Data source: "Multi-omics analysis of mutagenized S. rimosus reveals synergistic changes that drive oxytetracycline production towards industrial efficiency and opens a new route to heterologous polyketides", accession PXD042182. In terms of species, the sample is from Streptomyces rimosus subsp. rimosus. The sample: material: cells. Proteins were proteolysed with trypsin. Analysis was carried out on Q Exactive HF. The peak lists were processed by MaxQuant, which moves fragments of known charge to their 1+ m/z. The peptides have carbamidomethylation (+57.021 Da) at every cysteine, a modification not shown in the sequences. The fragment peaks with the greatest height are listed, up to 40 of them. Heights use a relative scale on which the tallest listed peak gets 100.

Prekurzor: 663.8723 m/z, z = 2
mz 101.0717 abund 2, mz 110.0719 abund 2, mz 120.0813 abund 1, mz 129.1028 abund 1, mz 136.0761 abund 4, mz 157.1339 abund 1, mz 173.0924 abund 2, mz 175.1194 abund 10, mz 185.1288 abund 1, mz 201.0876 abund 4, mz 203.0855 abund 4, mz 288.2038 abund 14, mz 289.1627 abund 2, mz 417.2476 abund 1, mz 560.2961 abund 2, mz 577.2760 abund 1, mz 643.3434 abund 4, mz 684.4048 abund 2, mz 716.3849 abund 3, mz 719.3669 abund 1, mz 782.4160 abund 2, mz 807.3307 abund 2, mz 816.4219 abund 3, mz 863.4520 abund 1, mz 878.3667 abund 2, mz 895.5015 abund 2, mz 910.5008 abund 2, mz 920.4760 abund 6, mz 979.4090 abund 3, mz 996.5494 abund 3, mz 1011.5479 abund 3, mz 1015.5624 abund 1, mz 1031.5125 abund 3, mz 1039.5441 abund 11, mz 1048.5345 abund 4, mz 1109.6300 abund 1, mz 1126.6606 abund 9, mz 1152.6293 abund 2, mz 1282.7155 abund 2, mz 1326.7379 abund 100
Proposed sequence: AELTIRPEEIR (secure, 99%)
Modified residues: none
Share of listed intensity explained: 76%
Cleavages seen: 5 of 10
Source protein: ATP synthase subunit alpha (atpA, A0ABY3Z0A8)
Protein positions: 2-12
Species: Streptomyces rimosus
Measured neutral mass: 1325.730 Da
Order not shown by the fragments: A1-E2, L3-R6, P7-E8
Marked peaks:
1326.7379,prec
288.2038,y2
1039.5441,b9
175.1194,y1
1126.6606,y9
643.3434,y5
201.0876,b2
996.5494,y8-NH3
1011.5479,a9
782.4160,y6-NH3
173.0924,a2
910.5008,b8
895.5015,y7-NH3
1152.6293,b10
684.4048,b6
1109.6300,y9-NH3
417.2476,y3